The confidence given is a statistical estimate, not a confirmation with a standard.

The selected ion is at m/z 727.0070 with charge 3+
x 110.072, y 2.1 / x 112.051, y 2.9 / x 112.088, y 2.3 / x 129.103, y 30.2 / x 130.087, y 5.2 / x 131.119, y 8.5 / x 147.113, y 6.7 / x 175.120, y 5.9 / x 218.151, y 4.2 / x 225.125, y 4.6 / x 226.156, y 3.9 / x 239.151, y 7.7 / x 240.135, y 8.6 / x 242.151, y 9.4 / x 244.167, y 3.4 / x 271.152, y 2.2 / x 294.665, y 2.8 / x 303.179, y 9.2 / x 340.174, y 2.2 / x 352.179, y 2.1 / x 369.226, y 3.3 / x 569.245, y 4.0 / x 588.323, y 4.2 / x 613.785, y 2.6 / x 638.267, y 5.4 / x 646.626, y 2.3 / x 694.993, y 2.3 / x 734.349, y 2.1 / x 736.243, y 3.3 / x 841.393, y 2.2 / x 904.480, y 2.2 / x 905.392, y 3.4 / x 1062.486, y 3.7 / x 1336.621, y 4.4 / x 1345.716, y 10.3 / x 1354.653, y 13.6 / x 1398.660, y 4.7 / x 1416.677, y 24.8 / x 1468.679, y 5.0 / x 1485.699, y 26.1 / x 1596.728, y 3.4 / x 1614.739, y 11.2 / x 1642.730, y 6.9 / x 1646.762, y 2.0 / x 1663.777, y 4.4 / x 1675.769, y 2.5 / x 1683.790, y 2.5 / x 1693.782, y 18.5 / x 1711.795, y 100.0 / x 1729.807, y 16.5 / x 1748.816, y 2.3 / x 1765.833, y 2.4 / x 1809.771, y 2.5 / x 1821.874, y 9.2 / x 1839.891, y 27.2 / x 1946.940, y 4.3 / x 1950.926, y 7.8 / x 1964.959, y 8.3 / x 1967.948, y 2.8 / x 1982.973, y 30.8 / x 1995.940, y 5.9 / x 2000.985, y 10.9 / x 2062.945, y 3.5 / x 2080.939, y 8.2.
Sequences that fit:
1. IQKPES[Phospho]PKETEEDREQR (prob. 0.98)
Molecular formula: C86H144N27O37P | Backbone bonds with an ion: 8 of 16
Ions assigned:
ion	m/z
imm(R-17)	112.088
y1	175.120
b2-17	225.125
internal KP	226.156
b2	242.151
y4^2	294.665
y2	303.179
y5^2	352.179
y4	588.323
y15^3	646.626
y14^2	905.392
y8	1062.486
y11-18	1398.660
y11	1416.677
y12-98	1485.699
y13-98	1614.739
y14-98	1711.795
y14	1809.771
y15-98	1839.891
y16-98	1967.948

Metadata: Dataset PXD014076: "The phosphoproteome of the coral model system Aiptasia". The biological material was derived from Exaiptasia diaphana. The sample: material: whole anemones; extract: TiO2 phosphopeptide enrichment after high pH fractionation. The proteins were cleaved with trypsin. Fragments with a clear isotope pattern were recalculated as singly charged ions.